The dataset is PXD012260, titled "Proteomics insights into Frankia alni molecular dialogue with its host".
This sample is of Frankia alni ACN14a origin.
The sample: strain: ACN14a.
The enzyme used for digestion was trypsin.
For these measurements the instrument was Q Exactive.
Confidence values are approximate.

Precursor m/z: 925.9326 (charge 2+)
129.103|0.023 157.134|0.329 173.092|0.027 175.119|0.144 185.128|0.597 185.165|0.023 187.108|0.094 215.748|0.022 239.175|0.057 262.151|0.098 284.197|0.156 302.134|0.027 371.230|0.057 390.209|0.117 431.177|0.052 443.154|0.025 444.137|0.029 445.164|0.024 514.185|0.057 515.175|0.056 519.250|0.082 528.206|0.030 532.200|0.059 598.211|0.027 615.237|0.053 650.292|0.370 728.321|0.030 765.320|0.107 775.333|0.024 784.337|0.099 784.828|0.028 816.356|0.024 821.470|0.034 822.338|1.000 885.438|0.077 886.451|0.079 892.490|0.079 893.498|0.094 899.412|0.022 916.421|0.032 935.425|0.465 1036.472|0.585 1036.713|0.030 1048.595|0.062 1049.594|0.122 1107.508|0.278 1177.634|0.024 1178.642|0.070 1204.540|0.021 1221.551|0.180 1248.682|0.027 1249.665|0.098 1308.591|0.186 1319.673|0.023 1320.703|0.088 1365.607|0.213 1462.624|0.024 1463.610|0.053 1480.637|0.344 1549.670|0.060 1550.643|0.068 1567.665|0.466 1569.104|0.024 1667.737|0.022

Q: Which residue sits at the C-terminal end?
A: Arginine, R.

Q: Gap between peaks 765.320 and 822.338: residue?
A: That is a gap of 57.018, so it matches glycine (G) (residue mass 57.021).

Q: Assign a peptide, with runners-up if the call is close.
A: ALVSN[Deamidated]GSNATIGDMEQSR [99%]

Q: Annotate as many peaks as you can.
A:
  157.134 a2
  173.092 internal AT
  175.119 y1
  185.128 b2
  187.108 internal VS
  262.151 y2
  284.197 b3
  302.134 internal VSN[Deamidated]
  371.230 b4
  390.209 y3
  519.250 y4
  650.292 y5
  765.320 y6
  775.333 y15-H2O++
  784.337 y15++
  822.338 y7
  899.412 b10-NH3
  935.425 y8
  1036.472 y9
  1107.508 y10
  1221.551 y11
  1308.591 y12
  1365.607 y13
  1462.624 y14-H2O
  1463.610 y14-NH3
  1480.637 y14
  1550.643 y15-NH3
  1567.665 y15

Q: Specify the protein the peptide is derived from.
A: Uncharacterized protein (FRAAL4357, Q0RHM7), residues 342 to 359.

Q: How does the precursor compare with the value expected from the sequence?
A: The error is +1.6 ppm relative to the theoretical m/z of 925.9311.

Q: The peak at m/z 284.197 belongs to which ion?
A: The peak at m/z 284.197 belongs to b3, i.e. the first 3 residues (ALV), charge 1+.